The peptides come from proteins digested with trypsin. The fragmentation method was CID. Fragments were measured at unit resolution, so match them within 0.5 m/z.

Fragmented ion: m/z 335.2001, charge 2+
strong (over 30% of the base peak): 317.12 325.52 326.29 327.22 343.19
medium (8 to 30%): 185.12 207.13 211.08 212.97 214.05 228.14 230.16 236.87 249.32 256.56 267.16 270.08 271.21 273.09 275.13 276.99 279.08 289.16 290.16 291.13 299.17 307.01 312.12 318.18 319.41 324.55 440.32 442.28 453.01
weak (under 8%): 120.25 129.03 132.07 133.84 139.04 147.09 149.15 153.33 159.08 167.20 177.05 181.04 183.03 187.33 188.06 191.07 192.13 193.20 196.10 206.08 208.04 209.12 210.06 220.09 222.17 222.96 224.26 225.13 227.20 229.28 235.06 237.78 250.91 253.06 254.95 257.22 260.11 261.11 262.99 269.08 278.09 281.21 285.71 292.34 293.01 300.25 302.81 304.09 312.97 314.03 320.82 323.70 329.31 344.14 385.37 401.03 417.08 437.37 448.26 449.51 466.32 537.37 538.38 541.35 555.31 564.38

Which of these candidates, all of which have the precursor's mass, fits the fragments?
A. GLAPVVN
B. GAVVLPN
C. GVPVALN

B; GAVVLPN. Matching the b and y ions to the spectrum gives 1 for A, 9 for B and 2 for C.

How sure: 95%
Peak labels: 326.29 is precursor-H2O++ | 343.19 is y3 | 440.32 is b5 | 230.16 is y2 | 228.14 is b3 | 442.28 is y4 | 129.03 is b2 | 541.35 is y5 | 537.37 is b6